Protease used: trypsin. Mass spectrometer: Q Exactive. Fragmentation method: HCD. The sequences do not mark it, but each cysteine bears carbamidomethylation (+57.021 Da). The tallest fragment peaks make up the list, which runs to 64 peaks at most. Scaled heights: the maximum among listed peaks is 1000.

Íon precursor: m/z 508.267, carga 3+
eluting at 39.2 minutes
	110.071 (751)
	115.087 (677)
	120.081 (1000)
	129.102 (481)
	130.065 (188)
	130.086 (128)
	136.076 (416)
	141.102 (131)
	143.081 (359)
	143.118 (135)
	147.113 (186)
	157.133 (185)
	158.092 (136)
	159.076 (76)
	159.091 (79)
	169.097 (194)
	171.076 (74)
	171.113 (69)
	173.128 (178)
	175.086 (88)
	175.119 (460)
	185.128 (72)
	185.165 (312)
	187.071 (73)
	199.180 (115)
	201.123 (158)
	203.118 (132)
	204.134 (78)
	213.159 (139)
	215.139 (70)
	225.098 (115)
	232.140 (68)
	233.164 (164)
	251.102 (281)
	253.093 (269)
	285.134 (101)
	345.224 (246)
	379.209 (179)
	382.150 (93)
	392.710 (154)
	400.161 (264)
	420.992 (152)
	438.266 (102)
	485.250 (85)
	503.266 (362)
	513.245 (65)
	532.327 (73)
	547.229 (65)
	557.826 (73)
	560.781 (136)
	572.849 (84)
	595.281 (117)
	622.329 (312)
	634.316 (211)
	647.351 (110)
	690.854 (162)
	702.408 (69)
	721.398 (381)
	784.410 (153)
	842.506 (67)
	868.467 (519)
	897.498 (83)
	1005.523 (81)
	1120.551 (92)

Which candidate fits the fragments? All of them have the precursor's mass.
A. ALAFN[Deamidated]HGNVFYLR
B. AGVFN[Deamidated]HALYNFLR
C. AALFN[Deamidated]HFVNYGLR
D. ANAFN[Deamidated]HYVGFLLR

Pick C, AALFN[Deamidated]HFVNYGLR. Match counts for b and y ions: 8 for A, 1 for B, 12 for C and 1 for D.

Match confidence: near certain, 99%
Peaks accounted for: 175.119 -> y1, 345.224 -> y3, 622.329 -> y5, 721.398 -> y6, 868.467 -> y7, 1005.523 -> y8, 503.266 -> y8++, 1120.551 -> y9, 560.781 -> y9++, 634.316 -> y10++, 690.854 -> y11++, 143.081 -> b2, 158.092 -> y1-NH3, 115.087 -> a2, 143.118 -> internal-GL-CO, 157.133 -> internal-AL-CO, 171.113 -> internal-GL, 185.128 -> internal-AL, 225.098 -> internal-N[Deamidated]H-CO, 253.093 -> internal-N[Deamidated]H, 285.134 -> internal-HF, 400.161 -> internal-FN[Deamidated]H, 513.245 -> internal-LFN[Deamidated]H, 547.229 -> internal-FN[Deamidated]HF, 110.071 -> imm. H, 120.081 -> imm. F, 136.076 -> imm. Y